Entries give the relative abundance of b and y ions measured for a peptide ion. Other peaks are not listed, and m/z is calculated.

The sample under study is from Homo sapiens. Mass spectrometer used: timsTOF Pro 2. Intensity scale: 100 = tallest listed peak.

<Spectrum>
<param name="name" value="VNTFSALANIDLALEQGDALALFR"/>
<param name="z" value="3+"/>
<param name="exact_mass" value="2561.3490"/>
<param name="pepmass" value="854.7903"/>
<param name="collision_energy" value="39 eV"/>
<mz_array>214.119 315.166 322.187 435.271 462.235 495.772 506.309 549.267 560.293 616.835 619.393 620.304 652.354 690.430 708.896 733.388 804.425 805.457 862.478 918.468 990.537 1031.552 1119.579 1146.579 1232.663 1259.663 1303.700 1330.700 1416.785 1531.812</mz_array>
<intensity_array>55 22 39 34 16 25 37 38 6 22 100 26 24 5 17 12 11 24 45 26 29 12 27 6 11 6 5 5 13 10</intensity_array>
<annotation>"b2" "b3" "y2" "y3" "b4" "y9^2+" "y4" "b5" "y10^2+" "y11^2+" "y5" "b6" "y12^2+" "y6" "y13^2+" "b7" "b8" "y7" "y8" "b9" "y9" "b10" "y10" "b11" "y11" "b12" "y12" "b13" "y13" "y14"</annotation>
</Spectrum>

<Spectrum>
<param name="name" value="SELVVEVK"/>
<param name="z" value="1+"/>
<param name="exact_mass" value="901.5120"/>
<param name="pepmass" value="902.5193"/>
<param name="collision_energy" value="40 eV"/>
<mz_array>429.234 474.292 528.303 573.361 657.345 686.445 756.414</mz_array>
<intensity_array>17 44 34 100 42 19 97</intensity_array>
<annotation>"b4" "y4" "b5" "y5" "b6" "y6" "b7"</annotation>
</Spectrum>

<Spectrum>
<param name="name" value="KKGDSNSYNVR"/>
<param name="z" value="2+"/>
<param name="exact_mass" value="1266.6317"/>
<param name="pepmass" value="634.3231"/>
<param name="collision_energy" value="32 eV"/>
<mz_array>429.246 638.326 839.401 954.428 1011.449 1139.544</mz_array>
<intensity_array>100 42 76 12 79 47</intensity_array>
<annotation>"b4" "y5" "y7" "y8" "y9" "y10"</annotation>
</Spectrum>

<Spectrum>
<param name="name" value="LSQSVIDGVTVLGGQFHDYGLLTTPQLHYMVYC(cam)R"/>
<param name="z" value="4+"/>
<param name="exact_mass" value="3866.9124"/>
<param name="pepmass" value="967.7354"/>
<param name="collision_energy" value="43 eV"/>
<mz_array>201.123 329.182 416.214 498.213 514.726 515.282 597.281 628.366 635.297 683.823 728.322 743.393 784.871 800.415 891.385 899.483 926.466 1007.997 1009.005 1028.444 1094.058 1134.040 1141.528 1300.115 1326.726 1328.625 1366.640 1385.167 1485.225 1563.270 1568.735</mz_array>
<intensity_array>49 22 24 68 50 100 21 35 42 41 17 39 31 8 8 18 9 39 36 21 24 33 37 33 18 44 38 56 10 19 22</intensity_array>
<annotation>"b2" "b3" "b4" "y3" "y7^2+" "b5" "y4" "b6" "y9^2+" "y10^2+" "y5" "b7" "y12^2+" "b8" "y6" "b9" "y15^2+" "y16^2+" "b19^2+" "y7" "b21^2+" "y18^2+" "y8" "y21^2+" "b14" "y22^2+" "y10" "y23^2+" "y25^2+" "y27^2+" "y12"</annotation>
</Spectrum>

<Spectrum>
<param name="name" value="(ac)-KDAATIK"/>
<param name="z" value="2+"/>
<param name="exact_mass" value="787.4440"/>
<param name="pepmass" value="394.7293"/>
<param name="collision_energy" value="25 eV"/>
<mz_array>286.140 361.245 432.282 503.319 618.346</mz_array>
<intensity_array>32 64 27 71 100</intensity_array>
<annotation>"b2" "y3" "y4" "y5" "y6"</annotation>
</Spectrum>

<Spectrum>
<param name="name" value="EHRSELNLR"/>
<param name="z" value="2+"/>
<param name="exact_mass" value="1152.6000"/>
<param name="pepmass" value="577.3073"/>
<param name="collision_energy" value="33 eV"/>
<mz_array>515.330 639.284 644.373 731.405 752.369 979.496</mz_array>
<intensity_array>49 61 82 100 20 20</intensity_array>
<annotation>"y4" "b5" "y5" "y6" "b6" "b8"</annotation>
</Spectrum>